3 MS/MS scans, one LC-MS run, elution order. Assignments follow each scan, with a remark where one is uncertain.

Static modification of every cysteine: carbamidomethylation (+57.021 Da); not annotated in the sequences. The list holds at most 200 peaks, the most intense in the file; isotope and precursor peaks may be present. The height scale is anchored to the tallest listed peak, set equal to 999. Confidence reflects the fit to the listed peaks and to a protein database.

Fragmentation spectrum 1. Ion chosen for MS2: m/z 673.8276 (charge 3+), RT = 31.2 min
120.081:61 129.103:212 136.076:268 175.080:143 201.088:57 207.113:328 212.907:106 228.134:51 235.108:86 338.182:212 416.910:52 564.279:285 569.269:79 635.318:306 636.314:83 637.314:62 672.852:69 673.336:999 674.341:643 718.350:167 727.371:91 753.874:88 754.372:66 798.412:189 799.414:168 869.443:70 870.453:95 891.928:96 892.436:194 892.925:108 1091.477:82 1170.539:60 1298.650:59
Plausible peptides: unidentified

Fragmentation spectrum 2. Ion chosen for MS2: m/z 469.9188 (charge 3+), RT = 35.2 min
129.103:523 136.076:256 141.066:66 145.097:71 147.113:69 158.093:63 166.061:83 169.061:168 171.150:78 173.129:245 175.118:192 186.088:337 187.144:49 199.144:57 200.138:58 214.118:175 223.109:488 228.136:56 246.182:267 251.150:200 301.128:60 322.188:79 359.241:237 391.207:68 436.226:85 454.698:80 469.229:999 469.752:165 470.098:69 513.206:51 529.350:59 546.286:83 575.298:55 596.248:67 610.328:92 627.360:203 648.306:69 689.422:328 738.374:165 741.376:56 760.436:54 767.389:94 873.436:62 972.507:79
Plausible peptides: not identified

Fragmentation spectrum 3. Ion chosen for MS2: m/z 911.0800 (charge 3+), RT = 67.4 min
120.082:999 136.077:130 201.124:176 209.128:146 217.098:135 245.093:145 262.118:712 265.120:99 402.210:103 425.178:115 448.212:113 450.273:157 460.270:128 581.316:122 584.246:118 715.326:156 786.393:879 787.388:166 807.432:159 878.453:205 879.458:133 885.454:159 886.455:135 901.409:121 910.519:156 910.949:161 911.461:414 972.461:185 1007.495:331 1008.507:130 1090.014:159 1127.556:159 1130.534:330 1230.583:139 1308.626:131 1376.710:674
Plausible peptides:
1. FNYEPDYHAASGASDVEAFAEAIEK: 90%
Monoisotopic mass: 2730.2086 Da
Mass error: +3.5 ppm
Cleavages seen: 7 of 24
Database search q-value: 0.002
Protein: Leu/Ile/Val-binding protein homolog 5 (BruAb2_1129, Q576D4)
Organism: Brucella abortus
Annotated peaks:
120.08	immonium F
262.12	b2
1007.50	y9
878.45	y8
807.43	y7
245.09	b2-NH3
879.46	y8 13C
1308.63	y12
136.08	immonium Y
1008.51	y9 13C
460.27	y4
425.18	b3

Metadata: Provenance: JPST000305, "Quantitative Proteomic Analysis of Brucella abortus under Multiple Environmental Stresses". The sample analysed here came from Brucella abortus. Sample conditions: strain: 104-M; material: cells. The peptides result from digestion with trypsin. Spectrometer: Q Exactive.